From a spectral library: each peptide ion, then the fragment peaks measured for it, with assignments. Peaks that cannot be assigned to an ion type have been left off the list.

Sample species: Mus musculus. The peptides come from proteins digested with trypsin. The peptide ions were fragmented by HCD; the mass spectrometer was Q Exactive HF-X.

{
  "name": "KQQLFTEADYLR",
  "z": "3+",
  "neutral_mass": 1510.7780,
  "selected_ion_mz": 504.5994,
  "data": [[101.071,6,"Imm-Q"],[102.055,16,"Imm-E"],[120.081,100,"Imm-F"],[136.076,19,"Imm-Y"],[175.119,22,"y1"],[288.203,10,"y2"],[385.216,6,"b3"],[451.266,21,"y3"],[481.277,5,"b4-NH3"],[498.304,17,"b4"],[566.294,25,"y4"],[637.331,31,"y5"],[645.372,9,"b5"],[728.410,5,"b6-H2O"],[766.372,16,"y6"],[867.423,14,"y7"]]
}
Confidence: 0.99

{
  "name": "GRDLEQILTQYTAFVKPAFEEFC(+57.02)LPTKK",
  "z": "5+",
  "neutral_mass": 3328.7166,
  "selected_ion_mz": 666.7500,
  "data": [[101.072,25,"Imm-Q"],[102.055,17,"Imm-E"],[120.081,35,"Imm-F"],[129.102,33,"y1-H2O"],[136.076,17,"Imm-Y"],[187.144,12,"int LT-CO"],[197.128,15,"int LT-H2O"],[212.103,11,"int TQ-H2O"],[215.139,62,"int LT"],[230.113,51,"int TQ"],[243.134,42,"int LE"],[350.175,28,"b6++"],[393.175,10,"int TQY"],[406.718,20,"b7++"],[442.243,9,"b4"],[473.308,30,"y4"],[571.287,29,"b5"],[663.352,15,"p-NH3^5"],[663.549,12,"p-NH3^5 isotope"],[699.343,100,"b6"],[701.353,10,"b12-NH3++"],[726.041,15,"y18+++"],[733.871,16,"y12++"],[746.423,16,"y6"],[784.430,16,"a7"],[797.916,16,"y13++"],[802.406,22,"y20+++"],[812.428,68,"b7"],[847.458,13,"y14++"],[920.994,23,"y15++"],[925.515,12,"b8"],[956.503,25,"y16++"],[1007.026,29,"y17++"],[1007.523,65,"b18-H2O++"],[1088.562,40,"y18++"],[1466.738,14,"y12"]]
}
Confidence: 0.99